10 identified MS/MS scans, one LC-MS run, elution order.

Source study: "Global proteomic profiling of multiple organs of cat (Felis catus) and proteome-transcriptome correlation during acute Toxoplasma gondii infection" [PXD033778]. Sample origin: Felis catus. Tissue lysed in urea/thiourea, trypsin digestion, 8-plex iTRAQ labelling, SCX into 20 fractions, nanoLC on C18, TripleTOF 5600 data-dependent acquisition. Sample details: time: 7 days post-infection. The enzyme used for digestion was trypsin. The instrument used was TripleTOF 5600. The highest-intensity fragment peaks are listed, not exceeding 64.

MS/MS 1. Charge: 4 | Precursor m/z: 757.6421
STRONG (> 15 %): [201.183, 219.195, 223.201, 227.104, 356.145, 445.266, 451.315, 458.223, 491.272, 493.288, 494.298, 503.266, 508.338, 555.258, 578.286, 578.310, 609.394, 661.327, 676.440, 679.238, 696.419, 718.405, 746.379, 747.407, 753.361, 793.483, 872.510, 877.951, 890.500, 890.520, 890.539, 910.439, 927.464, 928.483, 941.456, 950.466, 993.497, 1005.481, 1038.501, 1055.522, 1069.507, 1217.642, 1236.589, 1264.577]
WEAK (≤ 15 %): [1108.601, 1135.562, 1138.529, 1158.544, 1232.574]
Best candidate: [iTRAQ8plex]-SEGPAPEEGARPAAAGEQQPPSTGK[iTRAQ8plex], 0.90
Mods: an iTRAQ 8-plex tag on the N-terminus and an iTRAQ 8-plex tag on K25 | Explained intensity: 38% | Protein: MYB binding protein 1a (MYBBP1A, A0ABI8AC58) | Observed mass: 3026.539 Da
Ions assigned: 451.315 y1 | 508.338 y2 | 609.394 y3 | 696.419 y4 | 793.483 y5 | 890.520 y6 | 578.310 b3 | 1158.544 b9 | 941.456 b17^2 | 1005.481 b18^2 | 1069.507 b19^2 | 872.510 y6-H2O | 503.266 b2-H2O | 493.288 a2 | 356.145 int(PEE)

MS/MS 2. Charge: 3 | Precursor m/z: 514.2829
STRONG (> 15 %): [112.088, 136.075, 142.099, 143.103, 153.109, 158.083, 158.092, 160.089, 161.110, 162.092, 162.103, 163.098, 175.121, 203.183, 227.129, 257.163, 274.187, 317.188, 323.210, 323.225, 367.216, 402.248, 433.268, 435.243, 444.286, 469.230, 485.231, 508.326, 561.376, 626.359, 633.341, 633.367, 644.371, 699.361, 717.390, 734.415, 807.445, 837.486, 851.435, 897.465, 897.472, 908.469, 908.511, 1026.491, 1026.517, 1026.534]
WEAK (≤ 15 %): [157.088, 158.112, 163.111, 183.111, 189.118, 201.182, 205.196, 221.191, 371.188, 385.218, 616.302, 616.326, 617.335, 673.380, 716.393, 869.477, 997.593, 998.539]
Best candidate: [iTRAQ8plex]-RGDTYELQVR, 0.99
Mods: an iTRAQ 8-plex tag on the N-terminus | Explained intensity: 37% | Protein: Dolichyl-diphosphooligosaccharide--protein glycosyltransferase subunit MAGT1 (MAGT1, A0ABI7VSW2) | Observed mass: 1539.827 Da
Ions assigned: 175.121 y1 | 274.187 y2 | 402.248 y3 | 644.371 y5 | 807.445 y6 | 908.469 y7 | 633.367 b3 | 317.188 b3^2 | 734.415 b4 | 897.472 b5 | 1026.517 b6 | 158.092 y1-NH3 | 257.163 y2-NH3 | 385.218 y3-NH3 | 626.359 y5-H2O | 616.326 b3-NH3 | 716.393 b4-H2O | 717.390 b4-NH3 | 869.477 a5 | 112.088 R-NH3 immonium | 136.075 Y immonium

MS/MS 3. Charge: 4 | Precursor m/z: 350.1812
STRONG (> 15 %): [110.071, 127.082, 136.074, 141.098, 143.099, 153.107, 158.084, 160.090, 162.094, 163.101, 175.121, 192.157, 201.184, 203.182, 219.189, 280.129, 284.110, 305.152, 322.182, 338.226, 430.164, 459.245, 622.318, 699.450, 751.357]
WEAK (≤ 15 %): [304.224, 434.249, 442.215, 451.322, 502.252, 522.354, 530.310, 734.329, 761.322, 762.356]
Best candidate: [iTRAQ8plex]-ENVEYHFR, 0.99
Mods: an iTRAQ 8-plex tag on the N-terminus | Explained intensity: 30% | Protein: Titin (TTN, A0ABI8A553) | Observed mass: 1396.696 Da
Ions assigned: 175.121 y1 | 322.182 y2 | 459.245 y3 | 622.318 y4 | 751.357 y5 | 434.249 b1 | 442.215 y3-NH3 | 734.329 y5-NH3 | 110.071 H immonium | 136.074 Y immonium

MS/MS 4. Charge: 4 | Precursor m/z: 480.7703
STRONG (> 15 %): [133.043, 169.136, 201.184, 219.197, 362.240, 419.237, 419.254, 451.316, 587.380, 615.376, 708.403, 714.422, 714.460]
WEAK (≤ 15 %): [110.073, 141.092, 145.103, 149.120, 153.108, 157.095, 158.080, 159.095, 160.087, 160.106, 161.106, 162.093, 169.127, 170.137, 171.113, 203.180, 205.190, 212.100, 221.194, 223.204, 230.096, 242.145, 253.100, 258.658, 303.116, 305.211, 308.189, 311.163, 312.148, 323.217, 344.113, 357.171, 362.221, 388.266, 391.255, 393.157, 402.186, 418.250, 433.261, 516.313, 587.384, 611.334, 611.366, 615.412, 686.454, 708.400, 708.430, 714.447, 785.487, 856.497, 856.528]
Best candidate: [iTRAQ8plex]-GGPVVAAC[Carbamidomethyl]PVPC[Carbamidomethyl]K[iTRAQ8plex], 0.99
Mods: an iTRAQ 8-plex tag on the N-terminus, carbamidomethylation on C8, carbamidomethylation on C12 and an iTRAQ 8-plex tag on K13 | Explained intensity: 44% | Protein: Inositol-3-phosphate synthase 1 (ISYNA1, A0ABI8ANK3) | Observed mass: 1919.052 Da
Ions assigned: 451.316 y1 | 708.403 y3 | 362.240 b1 | 419.254 b2 | 516.313 b3 | 615.376 b4 | 714.447 b5 | 785.487 b6 | 856.528 b7 | 391.255 a2 | 587.384 a4 | 686.454 a5 | 133.043 C(cam) immonium | 305.211 cleaved tag

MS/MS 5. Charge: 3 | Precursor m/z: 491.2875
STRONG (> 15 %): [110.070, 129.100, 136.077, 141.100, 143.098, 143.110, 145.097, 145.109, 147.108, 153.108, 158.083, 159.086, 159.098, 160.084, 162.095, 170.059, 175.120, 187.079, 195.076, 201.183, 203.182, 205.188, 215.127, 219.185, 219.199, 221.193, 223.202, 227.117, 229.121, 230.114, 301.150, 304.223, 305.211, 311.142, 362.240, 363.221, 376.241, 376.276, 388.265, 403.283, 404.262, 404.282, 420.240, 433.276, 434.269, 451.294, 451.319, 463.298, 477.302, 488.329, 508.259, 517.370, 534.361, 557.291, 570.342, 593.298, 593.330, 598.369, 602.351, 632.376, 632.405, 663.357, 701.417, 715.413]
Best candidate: [iTRAQ8plex]-DHTLVNSLIR, 0.90
Mods: an iTRAQ 8-plex tag on the N-terminus | Explained intensity: 17% | Protein: DENN domain containing 5A (DENND5A, A0ABI7XHF1) | Observed mass: 1470.841 Da
Ions assigned: 175.120 y1 | 602.351 y5 | 701.417 y6 | 420.240 b1 | 557.291 b2 | 110.070 H immonium | 305.211 cleaved tag

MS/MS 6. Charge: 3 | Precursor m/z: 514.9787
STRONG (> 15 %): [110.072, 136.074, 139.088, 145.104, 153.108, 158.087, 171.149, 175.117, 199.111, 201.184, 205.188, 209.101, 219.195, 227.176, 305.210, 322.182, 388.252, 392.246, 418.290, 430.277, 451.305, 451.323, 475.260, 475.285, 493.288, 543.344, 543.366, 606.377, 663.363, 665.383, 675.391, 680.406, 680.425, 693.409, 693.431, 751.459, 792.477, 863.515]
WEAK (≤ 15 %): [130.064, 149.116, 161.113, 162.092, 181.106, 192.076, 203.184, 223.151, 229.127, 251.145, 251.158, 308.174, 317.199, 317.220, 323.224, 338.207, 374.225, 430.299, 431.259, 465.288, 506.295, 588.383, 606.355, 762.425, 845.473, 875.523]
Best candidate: [iTRAQ8plex]-STISVAHLLAAR, 0.99
Mods: an iTRAQ 8-plex tag on the N-terminus | Explained intensity: 44% | Protein: Family with sequence similarity 98 member A (FAM98A, A0ABI7WT26) | Observed mass: 1541.914 Da
Ions assigned: 175.117 y1 | 317.199 y3 | 430.277 y4 | 543.366 y5 | 680.425 y6 | 751.459 y7 | 392.246 b1 | 493.288 b2 | 606.377 b3 | 693.409 b4 | 792.477 b5 | 863.515 b6 | 229.127 y2-NH3 | 475.285 b2-H2O | 675.391 b4-H2O | 227.176 int(LL) | 308.174 int(VAH) | 110.072 H immonium

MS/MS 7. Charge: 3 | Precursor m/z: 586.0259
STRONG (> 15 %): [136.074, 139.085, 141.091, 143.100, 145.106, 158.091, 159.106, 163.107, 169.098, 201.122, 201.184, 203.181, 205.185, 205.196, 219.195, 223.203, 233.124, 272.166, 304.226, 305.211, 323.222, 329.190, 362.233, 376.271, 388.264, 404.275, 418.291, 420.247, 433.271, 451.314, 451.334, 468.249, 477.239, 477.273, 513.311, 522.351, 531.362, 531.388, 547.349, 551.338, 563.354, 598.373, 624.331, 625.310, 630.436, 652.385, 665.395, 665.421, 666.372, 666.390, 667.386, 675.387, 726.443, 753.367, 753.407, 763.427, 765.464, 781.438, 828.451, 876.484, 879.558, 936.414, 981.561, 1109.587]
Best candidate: [iTRAQ8plex]-LLVQSIELQRPR, 0.90
Mods: an iTRAQ 8-plex tag on the N-terminus | Explained intensity: 16% | Protein: CNH domain-containing protein (VPS39, A0ABI7YVF3) | Observed mass: 1755.056 Da
Ions assigned: 272.166 y2 | 418.291 b1 | 531.388 b2 | 158.091 y1-NH3 | 652.385 y5-NH3 | 781.438 y6-NH3 | 981.561 y8-NH3 | 1109.587 y9-NH3 | 305.211 cleaved tag

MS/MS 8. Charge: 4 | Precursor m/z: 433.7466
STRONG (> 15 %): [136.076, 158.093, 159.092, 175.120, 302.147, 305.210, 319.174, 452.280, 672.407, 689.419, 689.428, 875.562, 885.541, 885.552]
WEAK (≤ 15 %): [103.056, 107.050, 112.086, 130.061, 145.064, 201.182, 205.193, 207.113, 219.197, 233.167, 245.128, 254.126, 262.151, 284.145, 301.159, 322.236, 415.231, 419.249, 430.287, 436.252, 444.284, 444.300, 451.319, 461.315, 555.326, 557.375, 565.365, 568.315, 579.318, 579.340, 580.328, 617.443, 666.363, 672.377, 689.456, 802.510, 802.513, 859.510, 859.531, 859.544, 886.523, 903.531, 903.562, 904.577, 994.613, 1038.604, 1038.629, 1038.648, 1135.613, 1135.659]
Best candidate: [iTRAQ8plex]-RLDLTYSFLGSR, 0.99
Mods: an iTRAQ 8-plex tag on the N-terminus | Explained intensity: 59% | Protein: Heparan sulfate proteoglycan 2 (HSPG2, A0ABI8AJX6) | Observed mass: 1730.957 Da
Ions assigned: 175.120 y1 | 262.151 y2 | 319.174 y3 | 579.318 y5 | 666.363 y6 | 461.315 b1 | 689.428 b3 | 802.510 b4 | 903.562 b5 | 452.280 b5^2 | 158.093 y1-NH3 | 245.128 y2-NH3 | 301.159 y3-H2O | 302.147 y3-NH3 | 415.231 y4-NH3 | 557.375 b2-NH3 | 672.407 b3-NH3 | 885.541 b5-H2O | 886.523 b5-NH3 | 1135.659 b7-H2O | 568.315 b7-H2O^2 | 875.562 a5 | 112.086 R-NH3 immonium | 136.076 Y immonium

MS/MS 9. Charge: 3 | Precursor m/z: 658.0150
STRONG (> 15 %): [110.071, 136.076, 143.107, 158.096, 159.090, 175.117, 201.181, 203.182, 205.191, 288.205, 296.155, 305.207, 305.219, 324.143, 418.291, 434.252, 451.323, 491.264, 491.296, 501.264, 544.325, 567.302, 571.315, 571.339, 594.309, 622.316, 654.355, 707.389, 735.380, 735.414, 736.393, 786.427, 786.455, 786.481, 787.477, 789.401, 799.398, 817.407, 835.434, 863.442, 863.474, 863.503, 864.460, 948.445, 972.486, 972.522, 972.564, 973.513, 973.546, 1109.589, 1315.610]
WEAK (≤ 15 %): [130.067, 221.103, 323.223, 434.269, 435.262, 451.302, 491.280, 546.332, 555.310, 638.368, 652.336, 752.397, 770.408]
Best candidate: [iTRAQ8plex]-EGMLQHWELGQALR, 0.99
Mods: an iTRAQ 8-plex tag on the N-terminus | Explained intensity: 38% | Protein: Lysosomal acid phosphatase (ACP2, A0ABI7YZ48) | Observed mass: 1971.023 Da
Ions assigned: 175.117 y1 | 288.205 y2 | 544.325 y5 | 786.455 y7 | 972.522 y8 | 1109.589 y9 | 555.310 y9^2 | 434.252 b1 | 491.280 b2 | 622.316 b3 | 735.414 b4 | 863.474 b5 | 158.096 y1-NH3 | 652.336 parent-NH3^3 | 110.071 H immonium | 159.090 W immonium

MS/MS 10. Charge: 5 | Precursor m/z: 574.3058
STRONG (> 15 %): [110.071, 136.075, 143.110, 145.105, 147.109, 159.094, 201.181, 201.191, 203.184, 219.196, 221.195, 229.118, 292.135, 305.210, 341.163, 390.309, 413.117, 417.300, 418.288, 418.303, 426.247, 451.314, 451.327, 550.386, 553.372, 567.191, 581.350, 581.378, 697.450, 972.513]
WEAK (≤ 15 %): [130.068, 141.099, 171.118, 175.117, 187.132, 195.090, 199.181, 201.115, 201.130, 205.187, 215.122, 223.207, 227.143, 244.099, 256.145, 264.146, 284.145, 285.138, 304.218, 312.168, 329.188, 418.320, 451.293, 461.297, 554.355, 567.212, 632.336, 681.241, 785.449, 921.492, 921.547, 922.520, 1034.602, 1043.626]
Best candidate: [iTRAQ8plex]-LYPWGIVEVENPGHC[Carbamidomethyl]DFVK[iTRAQ8plex], 0.90
Mods: an iTRAQ 8-plex tag on the N-terminus, carbamidomethylation on C15 and an iTRAQ 8-plex tag on K19 | Explained intensity: 34% | Observed mass: 2866.493 Da
Ions assigned: 451.314 y1 | 550.386 y2 | 697.450 y3 | 972.513 y5 | 632.336 y8^2 | 418.303 b1 | 581.350 b2 | 1034.602 b6 | 390.309 a1 | 553.372 a2 | 341.163 int(PWG) | 110.071 H immonium | 136.075 Y immonium | 159.094 W immonium | 305.210 cleaved tag